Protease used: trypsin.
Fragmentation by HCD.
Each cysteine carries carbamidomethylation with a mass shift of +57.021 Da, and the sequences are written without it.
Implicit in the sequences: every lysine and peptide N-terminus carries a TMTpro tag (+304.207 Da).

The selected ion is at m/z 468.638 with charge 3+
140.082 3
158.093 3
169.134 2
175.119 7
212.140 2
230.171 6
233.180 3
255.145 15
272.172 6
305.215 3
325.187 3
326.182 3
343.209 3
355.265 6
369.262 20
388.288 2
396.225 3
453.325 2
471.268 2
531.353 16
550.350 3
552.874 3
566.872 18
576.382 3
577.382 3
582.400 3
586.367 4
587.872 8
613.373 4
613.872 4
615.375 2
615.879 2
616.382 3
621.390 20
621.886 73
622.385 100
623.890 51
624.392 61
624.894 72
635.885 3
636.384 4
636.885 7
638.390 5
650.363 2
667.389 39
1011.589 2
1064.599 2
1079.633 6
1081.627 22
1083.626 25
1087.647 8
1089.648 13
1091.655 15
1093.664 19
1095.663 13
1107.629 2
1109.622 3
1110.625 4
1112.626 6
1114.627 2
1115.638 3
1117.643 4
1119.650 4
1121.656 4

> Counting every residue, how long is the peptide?
Residue count: 7.

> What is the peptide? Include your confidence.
{"KPVQAPR": "98%"}

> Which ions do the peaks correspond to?
158.093: y1-NH3, 175.119: y1, 255.145: y2-NH3, 272.172: y2, 305.215: cleaved tag, 326.182: y3-NH3, 343.209: y3, 369.262: b1²⁺, 471.268: y4, 531.353: b4²⁺, 566.872: b5²⁺, 650.363: y6-NH3, 667.389: y6

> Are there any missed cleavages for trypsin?
Zero missed sites.